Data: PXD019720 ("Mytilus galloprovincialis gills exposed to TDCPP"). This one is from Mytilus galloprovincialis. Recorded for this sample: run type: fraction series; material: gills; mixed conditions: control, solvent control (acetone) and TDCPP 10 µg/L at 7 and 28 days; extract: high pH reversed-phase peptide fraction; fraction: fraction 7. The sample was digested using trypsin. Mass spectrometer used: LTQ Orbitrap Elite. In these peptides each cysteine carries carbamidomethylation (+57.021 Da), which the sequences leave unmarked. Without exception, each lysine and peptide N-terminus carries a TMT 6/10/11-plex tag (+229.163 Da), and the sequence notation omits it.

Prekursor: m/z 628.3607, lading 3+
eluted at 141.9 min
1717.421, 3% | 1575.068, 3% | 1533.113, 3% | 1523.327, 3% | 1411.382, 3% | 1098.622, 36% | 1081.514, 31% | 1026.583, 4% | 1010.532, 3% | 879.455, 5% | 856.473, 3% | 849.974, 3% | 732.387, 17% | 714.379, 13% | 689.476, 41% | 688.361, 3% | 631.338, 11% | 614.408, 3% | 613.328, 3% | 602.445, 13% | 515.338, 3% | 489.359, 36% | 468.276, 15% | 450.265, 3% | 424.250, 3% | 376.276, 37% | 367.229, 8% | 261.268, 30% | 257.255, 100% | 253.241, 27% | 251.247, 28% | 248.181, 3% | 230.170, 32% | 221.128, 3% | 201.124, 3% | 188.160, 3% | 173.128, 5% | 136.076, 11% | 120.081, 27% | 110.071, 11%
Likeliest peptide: HTYTFSDISLLK (high, 99%)
Mods: only the fixed ones
Elemental formula: C82[13C]8H141N17[15N]2O24
Calculated mass: 1882.0606 Da
Mass error: -0.2 ppm
Share of listed intensity explained: 55%
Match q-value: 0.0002
Protein match: Uncharacterized protein (MGAL_10B077567, A0A8B6HIW0)
Location: 536-547
Species: Mytilus galloprovincialis
Observed mass: 1882.060 Da
Order not shown by the fragments: S6-D7
Ion assignments:
y1	376.276
y2	489.359
y3	602.445
y4	689.476
b1	367.229
b2	468.276
b3	631.338
b4	732.387
b5	879.455
b7	1081.514
b2-H2O	450.265
b3-H2O	613.328
b4-H2O	714.379
int(IS-CO)	173.128
int(IS)	201.124
H immonium	110.071
F immonium	120.081
Y immonium	136.076
intact tag	230.170